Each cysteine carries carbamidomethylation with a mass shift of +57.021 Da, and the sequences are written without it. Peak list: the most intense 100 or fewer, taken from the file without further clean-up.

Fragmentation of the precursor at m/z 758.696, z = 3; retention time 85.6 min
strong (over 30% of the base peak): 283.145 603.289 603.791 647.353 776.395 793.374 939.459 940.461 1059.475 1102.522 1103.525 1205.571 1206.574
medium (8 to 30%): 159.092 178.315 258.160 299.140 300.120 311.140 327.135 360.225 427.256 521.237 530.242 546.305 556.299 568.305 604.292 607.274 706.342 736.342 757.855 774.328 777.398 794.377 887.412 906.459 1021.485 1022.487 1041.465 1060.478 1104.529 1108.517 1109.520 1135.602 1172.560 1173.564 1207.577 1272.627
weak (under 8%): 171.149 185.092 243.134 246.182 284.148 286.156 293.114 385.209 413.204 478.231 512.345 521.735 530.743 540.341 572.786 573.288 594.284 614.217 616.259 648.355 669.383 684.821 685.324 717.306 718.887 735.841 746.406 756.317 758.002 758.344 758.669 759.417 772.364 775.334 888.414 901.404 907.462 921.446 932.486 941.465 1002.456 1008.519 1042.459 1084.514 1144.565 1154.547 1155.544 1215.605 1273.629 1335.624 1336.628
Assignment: WVKQDN(deam)ETGIYYETWNVK
Chance of being right: 99%
Competing matches: none
Molecular formula: C105H148N24O33 | Share of listed intensity explained: 47% | Cleavages seen: 12 of 17 | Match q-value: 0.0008 | Protein: Bis(monoacylglycero)phosphate synthase CLN5 (CLN5, O75503) | Residues: 198-215 | Residues whose order the peaks leave open: W1-V2, K3-N6, V17-K18
Peak annotations: Imm-W at 159.09, y2 at 246.18, a2 at 258.16, b2 at 286.16, YE internal at 293.11, YY-CO internal at 299.14, YY internal at 327.14, y3 at 360.23, b9-H2O 2+ at 521.24, b9-H2O 2+ iso1 at 521.74, b9 2+ at 530.24, b9 2+ iso1 at 530.74, y4 at 546.31, y5 at 647.35, y5 iso1 at 648.36, b6 at 772.36, y6 at 776.40, y6 iso1 at 777.40, b7 at 901.40, y7-H2O at 921.45, y7 at 939.46, y7 iso1 at 940.46, y7 iso2 at 941.47, b8 at 1002.46, b9-H2O at 1041.47, b9 at 1059.48, b9 iso1 at 1060.48, y8-H2O at 1084.51, y8 at 1102.52, y8 iso1 at 1103.53, y8 iso2 at 1104.53, a10 at 1144.57, b10-H2O at 1154.55, b10-H2O iso1 at 1155.54, b10 at 1172.56, b10 iso1 at 1173.56, y9 at 1215.61, y10 at 1272.63, y10 iso1 at 1273.63, b11 at 1335.62, b11 iso1 at 1336.63

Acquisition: This sample is of Homo sapiens origin. Conditions of this sample: method: Orbitrap Fusion Lumos, trypsin digest, EThcD. Cleaved with trypsin. Fragmentation = HCD.